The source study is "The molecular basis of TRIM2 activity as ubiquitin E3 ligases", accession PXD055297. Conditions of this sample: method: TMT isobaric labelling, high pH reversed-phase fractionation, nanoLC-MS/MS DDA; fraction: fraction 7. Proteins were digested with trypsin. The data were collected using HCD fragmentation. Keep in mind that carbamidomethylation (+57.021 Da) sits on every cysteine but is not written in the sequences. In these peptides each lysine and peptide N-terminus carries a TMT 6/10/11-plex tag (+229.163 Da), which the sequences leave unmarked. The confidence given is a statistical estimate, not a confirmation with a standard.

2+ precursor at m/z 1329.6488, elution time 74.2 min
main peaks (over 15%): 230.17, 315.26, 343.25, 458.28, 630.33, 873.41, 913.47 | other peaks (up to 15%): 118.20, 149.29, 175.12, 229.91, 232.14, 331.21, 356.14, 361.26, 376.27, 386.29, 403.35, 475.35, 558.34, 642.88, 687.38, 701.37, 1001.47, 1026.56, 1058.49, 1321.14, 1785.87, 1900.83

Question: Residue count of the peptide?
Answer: The peptide has 23 residues.

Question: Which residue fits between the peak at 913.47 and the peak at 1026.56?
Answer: gap=113.09; residue=leucine or isoleucine (L/I); residue mass=113.08

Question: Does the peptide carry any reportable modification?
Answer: Yes, this peptide carries deamidation on N2.

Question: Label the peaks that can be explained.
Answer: y1 (175.12) | y2 (232.14) | y3 (331.21) | y5 (558.34) | y6 (687.38) | y8 (913.47) | y9 (1026.56) | y16 (1785.87) | b1 (343.25) | b2 (458.28) | b4 (630.33) | b5 (701.37) | b7 (873.41) | b8 (1001.47) | b9 (1058.49) | a1 (315.26) | p-NH3 2+ (1321.14) | int(PEE) (356.14) | cleaved tag (230.17)

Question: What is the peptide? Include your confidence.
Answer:
#1 LN(+0.98)GDAGDQGAQNNFIPEELNVGR | almost certain

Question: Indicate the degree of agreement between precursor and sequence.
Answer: With a calculated m/z of 1329.6515, the error comes to -2.0 ppm.

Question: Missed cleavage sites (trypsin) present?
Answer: No missed sites.